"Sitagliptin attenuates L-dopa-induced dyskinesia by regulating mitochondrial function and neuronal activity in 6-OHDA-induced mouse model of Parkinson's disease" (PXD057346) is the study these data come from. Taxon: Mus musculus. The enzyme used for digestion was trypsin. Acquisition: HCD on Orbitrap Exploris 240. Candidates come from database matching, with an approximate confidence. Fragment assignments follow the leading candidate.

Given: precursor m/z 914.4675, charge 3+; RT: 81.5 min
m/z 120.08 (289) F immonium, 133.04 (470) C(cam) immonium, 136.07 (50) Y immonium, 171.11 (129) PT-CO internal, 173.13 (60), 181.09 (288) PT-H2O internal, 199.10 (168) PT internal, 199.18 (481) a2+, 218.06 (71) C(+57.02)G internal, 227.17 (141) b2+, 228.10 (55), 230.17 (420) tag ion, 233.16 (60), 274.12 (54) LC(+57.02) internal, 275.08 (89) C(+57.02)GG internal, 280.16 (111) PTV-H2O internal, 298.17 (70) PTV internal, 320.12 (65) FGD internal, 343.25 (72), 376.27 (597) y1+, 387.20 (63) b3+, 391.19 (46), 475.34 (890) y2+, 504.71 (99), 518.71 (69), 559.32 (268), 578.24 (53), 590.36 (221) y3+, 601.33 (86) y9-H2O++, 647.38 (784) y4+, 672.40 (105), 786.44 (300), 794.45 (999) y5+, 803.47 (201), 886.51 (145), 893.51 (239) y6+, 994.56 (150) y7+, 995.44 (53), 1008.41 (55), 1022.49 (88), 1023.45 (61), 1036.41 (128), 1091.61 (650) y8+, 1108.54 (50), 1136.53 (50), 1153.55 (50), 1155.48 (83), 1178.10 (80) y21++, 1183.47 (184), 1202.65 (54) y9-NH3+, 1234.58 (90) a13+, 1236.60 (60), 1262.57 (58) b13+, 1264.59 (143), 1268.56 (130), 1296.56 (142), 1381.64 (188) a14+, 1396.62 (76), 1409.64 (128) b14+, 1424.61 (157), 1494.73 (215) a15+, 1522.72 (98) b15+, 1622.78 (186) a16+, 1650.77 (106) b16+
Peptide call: LLC(+57.02)GGGAAADRGYFIQPTVFGDVK(+229.16)
Certainty: very strong
Runners-up: -
Molecular formula: C121[13C]4H194N31[15N]O35S | Theoretical neutral mass: 2740.4210 Da | Error: -14.7 ppm | Intensity explained: 74% | Cleavages seen: 13 of 23 | Protein match: Aldehyde dehydrogenase, mitochondrial (Aldh2, P47738) | Location: 386-409 | Taxon: Mus musculus